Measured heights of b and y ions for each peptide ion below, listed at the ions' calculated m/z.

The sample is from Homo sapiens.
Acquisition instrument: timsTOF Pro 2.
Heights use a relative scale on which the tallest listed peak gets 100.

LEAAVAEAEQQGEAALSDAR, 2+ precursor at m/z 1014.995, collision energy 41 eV
385.21 ... 44.7 <b4>; 448.22 ... 60.2 <y4>; 484.28 ... 37.9 <b5>
555.31 ... 28.1 <b6>; 561.30 ... 59.2 <y5>; 632.34 ... 38.8 <y6>
684.36 ... 75.7 <b7>; 703.37 ... 100.0 <y7>; 755.39 ... 52.4 <b8>
832.42 ... 29.1 <y8>; 884.44 ... 51.5 <b9>; 889.44 ... 46.6 <y9>
1012.49 ... 40.8 <b10>; 1017.50 ... 8.7 <y10>; 1140.55 ... 62.2 <b11>
1145.55 ... 64.1 <y11>; 1274.60 ... 59.2 <y12>; 1345.63 ... 36.9 <y13>
1545.71 ... 53.4 <y15>

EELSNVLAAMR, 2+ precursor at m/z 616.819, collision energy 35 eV
259.09 ... 19.2 <b2>; 306.16 ... 8.3 <y2>; 372.18 ... 13.9 <b3>
377.20 ... 33.3 <y3>; 448.23 ... 56.0 <y4>; 459.21 ... 4.4 <b4>
561.32 ... 100.0 <y5>; 573.25 ... 3.6 <b5>; 660.39 ... 58.4 <y6>
672.32 ... 7.0 <b6>; 774.43 ... 72.9 <y7>; 785.40 ... 3.5 <b7>
861.46 ... 85.2 <y8>; 927.48 ... 1.8 <b9>; 974.55 ... 35.4 <y9>
1103.59 ... 3.6 <y10>

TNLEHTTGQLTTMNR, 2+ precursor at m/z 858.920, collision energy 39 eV
458.22 ... 57.8 <b4>; 521.25 ... 76.7 <y4>; 595.28 ... 60.0 <b5>
696.33 ... 54.4 <b6>; 797.38 ... 28.9 <b7>; 920.46 ... 42.2 <y8>
982.46 ... 94.4 <b9>; 1021.51 ... 57.8 <y9>; 1122.56 ... 40.0 <y10>
1259.62 ... 100.0 <y11>

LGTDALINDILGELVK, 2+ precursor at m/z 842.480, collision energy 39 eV
458.22 ... 50.0 <b5>; 545.33 ... 100.0 <y5>; 571.31 ... 62.5 <b6>
798.44 ... 58.9 <b8>; 1000.57 ... 69.6 <y9>; 1113.65 ... 16.1 <y10>

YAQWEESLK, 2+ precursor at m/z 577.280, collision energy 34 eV
347.23 ... 61.9 <y3>; 363.17 ... 45.7 <b3>; 476.27 ... 100.0 <y4>
605.31 ... 49.5 <y5>; 678.29 ... 32.4 <b5>; 791.39 ... 41.9 <y6>
919.45 ... 45.7 <y7>; 990.49 ... 61.9 <y8>

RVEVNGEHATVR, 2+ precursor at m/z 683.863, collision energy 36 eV
385.22 ... 61.8 <b3>; 446.27 ... 84.3 <y4>; 484.29 ... 96.6 <b4>
583.33 ... 32.6 <y5>; 769.40 ... 50.6 <y7>; 784.39 ... 100.0 <b7>
883.44 ... 71.9 <y8>; 921.45 ... 43.8 <b8>; 982.51 ... 10.1 <y9>
1093.54 ... 41.6 <b10>; 1111.55 ... 75.3 <y10>; 1192.61 ... 55.1 <b11>
1210.62 ... 42.7 <y11>

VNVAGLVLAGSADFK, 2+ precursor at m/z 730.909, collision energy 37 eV
214.12 ... 51.3 <b2>; 294.18 ... 28.3 <y2>; 313.19 ... 32.3 <b3>
384.22 ... 44.7 <b4>; 409.21 ... 35.4 <y3>; 441.25 ... 17.3 <b5>
480.25 ... 15.9 <y4>; 554.33 ... 38.1 <b6>; 567.28 ... 37.6 <y5>
624.30 ... 97.4 <y6>; 653.40 ... 26.1 <b7>; 695.34 ... 80.5 <y7>
766.48 ... 27.4 <b8>; 808.42 ... 85.8 <y8>; 837.52 ... 15.0 <b9>
907.49 ... 100.0 <y9>; 1020.57 ... 48.7 <y10>; 1077.59 ... 38.1 <y11>
1148.63 ... 65.5 <y12>; 1247.70 ... 24.3 <y13>; 1361.74 ... 35.8 <y14>

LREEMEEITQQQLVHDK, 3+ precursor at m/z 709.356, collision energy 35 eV
262.14 ... 42.7 <y2>; 370.21 ... 60.0 <y6 2+>; 399.20 ... 89.6 <y3>
399.24 ... 51.0 <b3>; 498.27 ... 71.0 <y4>; 515.75 ... 58.6 <b8 2+>
528.28 ... 47.6 <b4>; 548.79 ... 59.3 <y9 2+>; 566.27 ... 51.0 <b9 2+>
611.35 ... 33.8 <y5>; 659.32 ... 100.0 <b5>; 739.41 ... 17.9 <y6>
758.36 ... 44.8 <b12 2+>; 788.36 ... 36.6 <b6>; 864.44 ... 83.4 <b14 2+>
867.47 ... 65.5 <y7>; 917.40 ... 42.7 <b7>; 990.48 ... 34.5 <b16 2+>
995.53 ... 29.6 <y8>; 1030.49 ... 43.4 <b8>; 1096.57 ... 37.9 <y9>
1131.54 ... 17.9 <b9>; 1209.66 ... 37.2 <y10>; 1259.59 ... 33.8 <b10>
1387.65 ... 15.2 <b11>

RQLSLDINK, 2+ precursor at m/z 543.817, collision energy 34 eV
261.16 ... 49.2 <y2>; 285.17 ... 19.8 <b2>; 374.24 ... 9.9 <y3>
398.25 ... 15.6 <b3>; 485.28 ... 28.1 <b4>; 489.27 ... 19.5 <y4>
598.37 ... 23.7 <b5>; 602.35 ... 9.1 <y5>; 713.39 ... 100.0 <b6>
826.48 ... 22.1 <b7>; 930.53 ... 11.7 <y8>; 940.52 ... 20.1 <b8>

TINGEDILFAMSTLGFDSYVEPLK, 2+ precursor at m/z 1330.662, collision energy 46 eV
357.25 ... 54.0 <y3>; 486.29 ... 47.1 <y4>; 630.27 ... 100.0 <b6>
743.36 ... 65.5 <b7>; 835.46 ... 47.1 <y7>; 856.44 ... 23.0 <b8>
950.48 ... 51.7 <y8>; 1003.51 ... 42.5 <b9>; 1074.55 ... 65.5 <b10>
1154.57 ... 59.8 <y10>; 1205.59 ... 28.7 <b11>; 1267.66 ... 40.2 <y11>
1455.74 ... 42.5 <y13>; 1506.75 ... 10.3 <b14>; 1586.78 ... 37.9 <y14>

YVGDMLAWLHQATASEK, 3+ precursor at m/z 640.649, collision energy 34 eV
263.14 ... 76.9 <b2>; 276.16 ... 39.2 <y2>; 363.19 ... 37.8 <y3>
434.22 ... 69.2 <y4>; 435.19 ... 62.9 <b4>; 436.22 ... 94.4 <y8 2+>
492.76 ... 62.3 <y9 2+>; 535.27 ... 40.6 <y5>; 585.80 ... 36.4 <y10 2+>
606.31 ... 46.1 <y6>; 621.32 ... 100.0 <y11 2+>; 677.86 ... 56.0 <y12 2+>
734.37 ... 37.8 <y7>; 743.38 ... 69.2 <y13 2+>; 743.86 ... 62.3 <b13 2+>
800.89 ... 56.0 <y14 2+>; 829.40 ... 76.2 <y15 2+>; 871.43 ... 34.3 <y8>
878.94 ... 46.9 <y16 2+>; 984.51 ... 7.0 <y9>; 1170.59 ... 25.9 <y10>
1241.63 ... 30.1 <y11>; 1314.63 ... 37.1 <b11>; 1354.71 ... 27.3 <y12>

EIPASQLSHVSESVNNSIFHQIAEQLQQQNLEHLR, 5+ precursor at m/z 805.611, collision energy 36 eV
288.20 ... 100.0 <y2>; 425.26 ... 44.6 <y3>; 455.25 ... 26.9 <y7 2+>
482.25 ... 39.2 <b9 2+>; 519.28 ... 56.2 <y8 2+>; 554.30 ... 60.0 <y4>
575.30 ... 26.1 <b11 2+>; 583.31 ... 88.5 <y9 2+>; 639.85 ... 83.8 <y10 2+>
781.43 ... 16.9 <y6>; 803.92 ... 64.6 <y13 2+>; 909.49 ... 48.5 <y7>
946.97 ... 99.2 <b18 2+>; 993.02 ... 83.1 <y16 2+>; 1037.55 ... 58.4 <y8>
1066.55 ... 43.8 <y17 2+>; 1123.10 ... 8.5 <y18 2+>; 1149.59 ... 32.3 <b11>
1165.61 ... 37.7 <y9>; 1166.61 ... 40.8 <y19 2+>; 1223.63 ... 28.5 <y20 2+>
1278.69 ... 36.2 <y10>; 1280.65 ... 36.9 <y21 2+>; 1373.70 ... 26.1 <y23 2+>

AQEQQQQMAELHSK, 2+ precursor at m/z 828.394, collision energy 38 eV
329.15 ... 45.1 <b3>; 371.20 ... 49.0 <y3>; 457.20 ... 62.7 <b4>
484.29 ... 59.8 <y4>; 585.26 ... 88.2 <b5>; 613.33 ... 85.3 <y5>
684.37 ... 55.9 <y6>; 713.32 ... 100.0 <b6>; 815.41 ... 47.1 <y7>
841.38 ... 37.3 <b7>; 943.47 ... 64.7 <y8>; 972.42 ... 58.8 <b8>
1043.46 ... 25.5 <b9>; 1071.53 ... 43.1 <y9>; 1172.50 ... 60.8 <b10>
1199.58 ... 8.8 <y10>; 1456.68 ... 48.0 <y12>

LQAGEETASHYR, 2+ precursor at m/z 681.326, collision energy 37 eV
242.15 ... 75.4 <b2>; 313.19 ... 100.0 <b3>; 338.18 ... 90.9 <y2>
370.21 ... 64.6 <b4>; 475.24 ... 22.7 <y3>; 562.27 ... 49.1 <y4>
628.29 ... 45.5 <b6>; 633.31 ... 96.4 <y5>; 729.34 ... 43.6 <b7>
734.36 ... 60.9 <y6>; 800.38 ... 39.1 <b8>; 863.40 ... 49.1 <y7>
992.44 ... 62.7 <y8>; 1049.46 ... 33.6 <y9>; 1120.50 ... 98.2 <y10>
1187.53 ... 22.7 <b11>; 1248.56 ... 70.0 <y11>